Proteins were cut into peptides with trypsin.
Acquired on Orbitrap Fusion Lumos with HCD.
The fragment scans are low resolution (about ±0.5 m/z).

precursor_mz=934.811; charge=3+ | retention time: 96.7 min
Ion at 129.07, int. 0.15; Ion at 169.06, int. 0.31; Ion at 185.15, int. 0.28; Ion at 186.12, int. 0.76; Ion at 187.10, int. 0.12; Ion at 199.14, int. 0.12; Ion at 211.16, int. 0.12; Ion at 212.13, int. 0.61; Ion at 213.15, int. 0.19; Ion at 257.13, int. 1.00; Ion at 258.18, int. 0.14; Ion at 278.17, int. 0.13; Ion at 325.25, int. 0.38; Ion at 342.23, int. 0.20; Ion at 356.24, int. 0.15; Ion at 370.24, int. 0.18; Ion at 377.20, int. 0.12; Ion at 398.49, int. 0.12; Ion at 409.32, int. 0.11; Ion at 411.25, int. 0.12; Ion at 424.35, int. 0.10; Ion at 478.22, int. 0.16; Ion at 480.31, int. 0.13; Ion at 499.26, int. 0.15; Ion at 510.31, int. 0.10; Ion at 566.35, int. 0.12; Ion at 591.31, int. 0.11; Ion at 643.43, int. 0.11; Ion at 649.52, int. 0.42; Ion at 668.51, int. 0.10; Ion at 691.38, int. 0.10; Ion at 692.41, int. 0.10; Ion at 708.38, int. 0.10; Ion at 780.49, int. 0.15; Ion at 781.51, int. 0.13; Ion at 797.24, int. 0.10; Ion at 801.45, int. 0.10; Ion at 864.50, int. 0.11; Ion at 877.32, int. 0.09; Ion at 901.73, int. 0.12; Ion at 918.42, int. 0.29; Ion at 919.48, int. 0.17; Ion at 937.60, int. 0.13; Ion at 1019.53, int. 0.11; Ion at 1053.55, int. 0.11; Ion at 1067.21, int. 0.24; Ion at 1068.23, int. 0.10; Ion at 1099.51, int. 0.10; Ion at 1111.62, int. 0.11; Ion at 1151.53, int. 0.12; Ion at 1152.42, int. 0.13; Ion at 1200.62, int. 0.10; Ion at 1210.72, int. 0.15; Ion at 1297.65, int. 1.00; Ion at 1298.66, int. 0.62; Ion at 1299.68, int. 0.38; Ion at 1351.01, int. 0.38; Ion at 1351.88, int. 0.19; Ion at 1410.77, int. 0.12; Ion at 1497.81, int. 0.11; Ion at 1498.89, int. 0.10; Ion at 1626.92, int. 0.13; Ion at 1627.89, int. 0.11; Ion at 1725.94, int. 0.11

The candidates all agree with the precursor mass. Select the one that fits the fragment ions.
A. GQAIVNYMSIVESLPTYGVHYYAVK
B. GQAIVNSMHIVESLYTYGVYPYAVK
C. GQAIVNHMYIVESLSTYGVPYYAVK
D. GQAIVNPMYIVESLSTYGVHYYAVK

The answer is A.

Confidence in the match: 99%
Peak identities: y1-H2O or b3++ at 129.07, b2-NH3 at 169.06, b2 at 186.12, b3 at 257.13, a4 at 342.23, b4 at 370.24, y4 at 480.31, b6-NH3 at 566.35, y5 at 643.43, y11++ at 649.52, y6 at 780.49, b8 at 877.32, y8-H2O at 918.42, y9 at 1099.51, y10 at 1200.62, y11 at 1297.65, y11 isotope at 1298.66, y12 at 1410.77, y13 at 1497.81, y13 isotope at 1498.89, y14 at 1626.92, y14 isotope at 1627.89, y15 at 1725.94